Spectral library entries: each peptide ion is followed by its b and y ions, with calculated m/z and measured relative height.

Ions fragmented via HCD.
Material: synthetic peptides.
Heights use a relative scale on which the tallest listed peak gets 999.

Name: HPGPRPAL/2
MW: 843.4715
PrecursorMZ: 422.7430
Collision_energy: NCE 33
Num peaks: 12
132.102 20 y1
235.119 380 b2
277.176 20 y5²⁺
292.140 10 b3
300.192 70 y3
321.677 10 b6²⁺
354.214 260 y7²⁺
357.196 250 b7²⁺
456.293 10 y4
553.346 190 y5
610.367 470 y6
707.420 999 y7

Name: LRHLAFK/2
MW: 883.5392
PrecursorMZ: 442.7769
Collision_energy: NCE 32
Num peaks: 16
147.113 589 y1
260.671 230 b4²⁺
270.192 130 b2
294.181 460 y2
296.190 300 b5²⁺
308.184 10 y5²⁺
365.218 150 y3
369.724 40 b6²⁺
386.235 30 y6²⁺
407.251 320 b3
478.302 50 y4
520.335 280 b4
591.373 999 b5
615.361 70 y5
738.441 470 b6
771.462 20 y6

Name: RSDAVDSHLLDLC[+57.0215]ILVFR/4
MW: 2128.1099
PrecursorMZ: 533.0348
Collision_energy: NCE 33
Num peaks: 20
175.119 100 y1
267.674 20 y4²⁺
322.187 130 y2
359.167 20 b3
404.231 10 y6²⁺
421.256 350 y3
430.204 30 b4
434.699 220 b8²⁺
491.241 220 b9²⁺
534.340 490 y4
547.783 120 b10²⁺
605.297 999 b11²⁺
644.300 70 b6
647.424 200 y5
661.839 180 b12²⁺
731.332 40 b7
741.854 120 b13²⁺
807.455 30 y6
868.391 40 b8
981.475 20 b9

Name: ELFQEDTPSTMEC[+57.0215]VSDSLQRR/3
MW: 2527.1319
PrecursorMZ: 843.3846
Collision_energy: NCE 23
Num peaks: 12
243.134 258 b2
390.202 64 b3
518.261 32 b4
647.304 64 b5
659.395 64 y5
741.345 32 y12²⁺
833.388 870 y14²⁺
883.912 451 y15²⁺
941.425 774 y16²⁺
1005.946 999 y17²⁺
1069.976 419 y18²⁺
1143.510 258 y19²⁺